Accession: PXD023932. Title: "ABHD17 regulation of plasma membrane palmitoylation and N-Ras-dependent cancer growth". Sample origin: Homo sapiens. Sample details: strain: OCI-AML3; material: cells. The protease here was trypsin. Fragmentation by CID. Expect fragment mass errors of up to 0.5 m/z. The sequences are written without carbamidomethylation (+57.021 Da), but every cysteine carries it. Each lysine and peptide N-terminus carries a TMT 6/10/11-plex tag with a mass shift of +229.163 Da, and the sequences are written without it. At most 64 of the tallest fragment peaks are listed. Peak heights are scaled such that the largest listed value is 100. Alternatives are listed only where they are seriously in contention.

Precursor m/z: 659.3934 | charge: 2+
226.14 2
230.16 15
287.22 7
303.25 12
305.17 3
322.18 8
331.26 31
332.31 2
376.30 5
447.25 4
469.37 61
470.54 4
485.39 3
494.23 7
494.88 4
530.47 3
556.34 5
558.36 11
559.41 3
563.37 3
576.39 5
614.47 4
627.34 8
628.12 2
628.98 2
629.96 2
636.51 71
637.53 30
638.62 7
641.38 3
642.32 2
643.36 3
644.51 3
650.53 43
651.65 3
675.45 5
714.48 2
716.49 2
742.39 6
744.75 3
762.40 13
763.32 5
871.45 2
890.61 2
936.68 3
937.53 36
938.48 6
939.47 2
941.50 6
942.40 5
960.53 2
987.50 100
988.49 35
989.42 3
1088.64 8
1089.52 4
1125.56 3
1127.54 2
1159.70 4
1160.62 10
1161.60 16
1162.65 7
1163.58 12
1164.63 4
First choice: TPQSVT[Formyl]AK
Posterior probability: 90%
Modified residues: formylation on T6
Calculated monoisotopic mass: 1316.7706 Da
Backbone bonds with an ion: 7 of 7
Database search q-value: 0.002
Protein: Protein LYRIC (MTDH, Q86UE4)
Position in protein: 143-150
Observed mass: 1316.772 Da
What each peak is: 303.25 is a1, 331.26 is b1, 376.30 is y1, 447.25 is y2, 556.34 is b3, 558.36 is y3-H2O, 576.39 is y3, 643.36 is b4, 650.53 is prec-H2O++, 675.45 is y4, 742.39 is b5, 762.40 is y5, 763.32 is y5 iso1, 871.45 is b6, 890.61 is y6, 987.50 is y7, 988.49 is y7 iso1